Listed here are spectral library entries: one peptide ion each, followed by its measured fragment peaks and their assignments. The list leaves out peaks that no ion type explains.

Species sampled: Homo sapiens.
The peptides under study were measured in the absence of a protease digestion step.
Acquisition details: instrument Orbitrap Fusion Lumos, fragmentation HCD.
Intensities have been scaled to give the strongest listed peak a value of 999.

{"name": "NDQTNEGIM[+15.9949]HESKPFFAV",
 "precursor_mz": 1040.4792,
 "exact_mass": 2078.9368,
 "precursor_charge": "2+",
 "peak_mz": [120.081,230.077,336.191,341.109,358.135,392.197,441.173,442.159,459.183,463.234,482.234,580.314,702.268,708.407,742.267,795.441,855.353,924.488,1008.476,1061.546,1144.581,1190.569,1191.572,1208.576,1221.510,1285.509,1314.682,1315.688,1372.548,1378.683,1436.639,1500.634,1501.642,1557.770],
 "RelativeIntensity": [307,370,281,223,780,928,215,184,437,649,225,999,318,347,212,361,183,326,393,489,439,214,240,332,225,205,205,256,173,285,436,249,312,190],
 "ann": ["immonium F","b(2)","y(3)","b(3)-NH3","b(3)","internal-PFF","b(4)-H2O","b(4)-NH3","b(4)","internal-PFFA","internal-HESK","y(5)","b(6)","y(6)","b(7)-NH3","y(7)","b(8)-NH3","y(8)","parent-CH4SO^2","y(9)","y(10)-CH4SO","y(10)-H2O","y(10)-H2O iso1","y(10)","b(11)-CH4SO","b(11)","y(12)-CH4SO","y(12)-CH4SO iso1","b(12)","y(12)","b(13)-CH4SO","b(13)","b(13) iso1","y(14)-CH4SO"]}
Conf.: 99%

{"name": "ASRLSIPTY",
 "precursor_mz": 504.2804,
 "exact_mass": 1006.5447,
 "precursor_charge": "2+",
 "peak_mz": [136.076,171.113,181.097,182.081,199.108,265.118,283.129,315.177,354.213,362.171,363.219,380.181,413.742,428.261,487.299,495.274,497.283,515.293,600.383,610.367,628.378,798.483,808.468,826.479],
 "RelativeIntensity": [139,81,21,228,179,17,106,19,24,121,56,259,13,11,14,59,20,136,506,36,999,89,88,269],
 "ann": ["immonium Y","internal-PT-CO","internal-PT-H2O","y(1)","internal-PT","y(2)-H2O","y(2)","b(3)","b(7)-H2O^2","y(3)-H2O","b(7)^2","y(3)","b(8)^2","b(4)","a(5)","parent-H2O^2","b(5)-H2O","b(5)","a(6)","b(6)-H2O","b(6)","a(8)","b(8)-H2O","b(8)"]}
Conf.: 99%

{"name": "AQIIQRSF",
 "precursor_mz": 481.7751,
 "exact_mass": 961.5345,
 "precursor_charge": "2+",
 "peak_mz": [120.081,166.086,172.108,183.076,199.181,200.103,227.175,235.107,242.149,253.118,313.187,325.685,392.192,398.251,409.220,437.250,511.336,519.269,520.250,537.278,650.362,746.422,763.447,874.478],
 "RelativeIntensity": [91,39,25,220,149,559,77,18,27,19,92,20,17,18,81,57,32,17,25,278,655,19,999,139],
 "ann": ["immonium F","y(1)","a(2)","b(2)-NH3","internal-II-CO","b(2)","internal-II","y(2)-H2O","internal-QI","y(2)","b(3)","y(5)^2","y(3)-NH3","internal-IQR","y(3)","y(7)-H2O^2","internal-IIQR","y(4)-H2O","y(4)-NH3","y(4)","y(5)","y(6)-NH3","y(6)","y(7)-NH3"]}
Conf.: 99%